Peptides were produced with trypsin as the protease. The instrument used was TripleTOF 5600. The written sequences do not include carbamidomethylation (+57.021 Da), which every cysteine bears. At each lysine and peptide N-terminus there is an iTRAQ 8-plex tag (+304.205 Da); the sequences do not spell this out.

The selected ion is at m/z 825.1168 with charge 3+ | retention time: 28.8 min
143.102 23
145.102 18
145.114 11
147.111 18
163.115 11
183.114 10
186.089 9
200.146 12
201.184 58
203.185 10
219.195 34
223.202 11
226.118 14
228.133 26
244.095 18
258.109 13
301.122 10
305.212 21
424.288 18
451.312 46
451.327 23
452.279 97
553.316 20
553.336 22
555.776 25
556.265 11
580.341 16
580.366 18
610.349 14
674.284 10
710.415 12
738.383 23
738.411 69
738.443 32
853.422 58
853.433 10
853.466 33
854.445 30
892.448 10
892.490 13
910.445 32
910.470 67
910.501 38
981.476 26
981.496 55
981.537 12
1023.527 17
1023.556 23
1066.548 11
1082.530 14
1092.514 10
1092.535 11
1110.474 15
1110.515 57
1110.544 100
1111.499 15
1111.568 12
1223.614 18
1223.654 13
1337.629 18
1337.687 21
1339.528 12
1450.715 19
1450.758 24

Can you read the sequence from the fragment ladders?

The 3+ precursor at m/z 825.1168 corresponds to a neutral mass of 2472.329 Da.

We read the y series from the C-terminus, starting from water plus a proton (19.018):
y1 451.312: +432.294 = K(+304.21)
y2 580.366: +129.054 = E
y4 738.443: +158.077 = a mass that would fit A + S, or G + T
y5 853.466: +115.023 = D
y6 910.470: +57.004 = G
y7 1023.556: +113.086 = L/I
Spacing between the final y ion and MH+: 1449.78 = a gap, left open

b series, read from the N-terminus, beginning at a proton (1.007):
b1 452.279: +451.272 = F with the terminal +304.21
b2 553.336: +101.057 = T
b3 610.349: +57.013 = G
b4 738.411: +128.062 = Q
b5 853.433: +115.022 = D
b6 981.496: +128.063 = Q
b7 1110.544: +129.048 = E
b8 1223.614: +113.070 = L/I
b10 1450.758: +227.144 = a mass that would fit A + R, or L/I + N, or Q + V

These singly charged ions give only part of the sequence: FTGQDQEL(227.144 Da)LGD(158.077 Da)EK. I and L are not distinguished.

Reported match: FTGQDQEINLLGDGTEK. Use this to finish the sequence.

NL accounts for the 227.144 gap (calc. 227.127).
GT accounts for the 158.077 gap (calc. 158.069).
Peptide mass: 2472.296 Da (calculated).

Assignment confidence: secure, 99%
Identified fragments: 186.09 internal-GQ, 228.13 internal-IN, 244.10 internal-QD, 258.11 internal-QE, 305.21 tag ion, 424.29 a(1), 451.31 y(1), 452.28 b(1), 553.34 b(2), 580.37 y(2), 610.35 b(3), 710.42 a(4), 738.41 b(4), 738.44 y(4), 853.43 b(5), 853.47 y(5), 910.47 y(6), 981.50 b(6), 1023.56 y(7), 1092.54 b(7)-H2O, 1110.54 b(7), 1223.61 b(8), 1337.69 b(9), 1450.76 b(10)